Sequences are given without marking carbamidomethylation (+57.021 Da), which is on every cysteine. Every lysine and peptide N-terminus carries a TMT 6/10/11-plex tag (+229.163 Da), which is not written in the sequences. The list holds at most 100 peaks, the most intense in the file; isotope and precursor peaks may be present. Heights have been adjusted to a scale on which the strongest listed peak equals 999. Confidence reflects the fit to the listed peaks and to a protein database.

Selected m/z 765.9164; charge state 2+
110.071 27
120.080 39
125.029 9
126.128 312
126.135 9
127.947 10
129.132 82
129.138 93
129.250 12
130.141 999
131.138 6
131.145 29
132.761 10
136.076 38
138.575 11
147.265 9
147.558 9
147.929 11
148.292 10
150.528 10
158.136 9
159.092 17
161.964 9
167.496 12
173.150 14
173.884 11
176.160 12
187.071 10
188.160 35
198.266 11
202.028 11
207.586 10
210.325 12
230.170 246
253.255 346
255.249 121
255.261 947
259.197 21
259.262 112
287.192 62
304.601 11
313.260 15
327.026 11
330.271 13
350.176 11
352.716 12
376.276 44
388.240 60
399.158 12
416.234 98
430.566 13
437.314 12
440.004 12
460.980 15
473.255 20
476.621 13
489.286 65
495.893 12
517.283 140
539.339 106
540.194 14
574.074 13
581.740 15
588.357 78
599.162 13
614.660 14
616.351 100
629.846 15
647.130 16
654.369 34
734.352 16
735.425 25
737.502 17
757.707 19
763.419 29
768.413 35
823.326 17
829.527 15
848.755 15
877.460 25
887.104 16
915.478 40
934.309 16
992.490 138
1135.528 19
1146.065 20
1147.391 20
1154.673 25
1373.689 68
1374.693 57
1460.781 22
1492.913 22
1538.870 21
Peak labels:
- 120.080: immonium F
- 126.128: reporter ion
- 126.135: reporter ion
- 129.132: reporter ion
- 129.138: reporter ion
- 130.141: reporter ion
- 131.138: reporter ion
- 131.145: reporter ion
- 136.076: immonium Y
- 230.170: intact tag
- 259.197: a(1)+
- 287.192: b(1)+
- 376.276: y(1)+
- 388.240: a(2)+
- 416.234: b(2)+
- 489.286: a(3)+
- 517.283: b(3)+
- 539.339: y(2)+
- 588.357: a(4)+
- 616.351: b(4)+
- 654.369: y(3)+
- 735.425: a(5)+
- 763.419: b(5)+
- 768.413: y(4)+
- 877.460: b(6)+
- 915.478: y(5)+
- 992.490: b(7)+
Assignment: GETVFNDYK
Confidence in the match: 99%
Chemical formula: C64[13C]8H109N13[15N]2O21
Backbone bonds with an ion: 8 of 8
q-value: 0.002
Protein: Uncharacterized protein (MGAL_10B007857, A0A8B6DKJ4)
Residues: 81-89
Neutral mass: 1529.818 Da
Order not shown by the fragments: none

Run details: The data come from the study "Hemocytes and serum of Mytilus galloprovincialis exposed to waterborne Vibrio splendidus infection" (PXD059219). The sample under study is from Mytilus galloprovincialis. Protein cleavage by trypsin. Spectra from LTQ Orbitrap Elite.